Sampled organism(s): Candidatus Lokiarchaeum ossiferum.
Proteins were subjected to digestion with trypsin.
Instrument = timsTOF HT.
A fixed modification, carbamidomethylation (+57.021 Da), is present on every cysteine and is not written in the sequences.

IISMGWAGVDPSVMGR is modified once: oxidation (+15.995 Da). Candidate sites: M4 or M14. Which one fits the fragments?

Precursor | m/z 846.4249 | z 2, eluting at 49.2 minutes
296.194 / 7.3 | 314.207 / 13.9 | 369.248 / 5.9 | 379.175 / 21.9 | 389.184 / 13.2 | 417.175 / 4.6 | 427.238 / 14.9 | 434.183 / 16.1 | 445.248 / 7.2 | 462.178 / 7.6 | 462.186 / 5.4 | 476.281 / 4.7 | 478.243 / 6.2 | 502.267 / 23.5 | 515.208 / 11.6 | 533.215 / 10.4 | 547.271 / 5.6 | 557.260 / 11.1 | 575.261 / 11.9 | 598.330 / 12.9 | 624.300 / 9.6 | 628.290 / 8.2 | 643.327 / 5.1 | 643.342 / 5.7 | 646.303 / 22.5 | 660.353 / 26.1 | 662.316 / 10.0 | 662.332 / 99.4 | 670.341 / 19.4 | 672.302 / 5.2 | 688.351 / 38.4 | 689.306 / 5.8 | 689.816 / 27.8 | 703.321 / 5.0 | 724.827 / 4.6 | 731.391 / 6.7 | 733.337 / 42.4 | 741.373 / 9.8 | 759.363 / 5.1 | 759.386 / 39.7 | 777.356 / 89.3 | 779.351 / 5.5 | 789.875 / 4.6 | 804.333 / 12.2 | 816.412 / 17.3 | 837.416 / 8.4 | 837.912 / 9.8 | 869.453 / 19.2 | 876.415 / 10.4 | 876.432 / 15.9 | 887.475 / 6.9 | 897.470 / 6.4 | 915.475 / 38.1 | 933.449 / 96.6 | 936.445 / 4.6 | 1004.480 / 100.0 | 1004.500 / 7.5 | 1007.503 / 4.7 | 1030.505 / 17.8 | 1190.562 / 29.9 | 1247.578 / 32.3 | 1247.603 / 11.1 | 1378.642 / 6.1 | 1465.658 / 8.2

IISMGWAGVDPSVM(ox)GR, with M14 as the site. The site that agrees with y6 at 662.332, y9 at 933.449 and y10 at 1004.480 is M14 and not M4.

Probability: 90%
Ions assigned: 379.175 y3, 478.243 y4, 662.332 y6, 777.356 y7, 876.432 y8, 933.449 y9, 1004.480 y10, 1190.562 y11, 1247.578 y12, 624.300 y12^2, 1378.642 y13, 689.816 y13^2, 1465.658 y14, 733.337 y14^2, 789.875 y15^2, 314.207 b3, 445.248 b4, 502.267 b5, 688.351 b6, 759.386 b7, 816.412 b8, 915.475 b9, 1030.505 b10, 547.271 y5-18, 598.330 y6-64, 869.453 y9-64, 724.827 y14-17^2, 296.194 b3-18, 427.238 b4-18, 670.341 b6-18, 741.373 b7-18, 897.470 b9-18, 660.353 a6, 731.391 a7, 837.416 precursor-18^2, 837.912 precursor-17^2, 389.184 int(ISMG), 462.178 int(SMGW)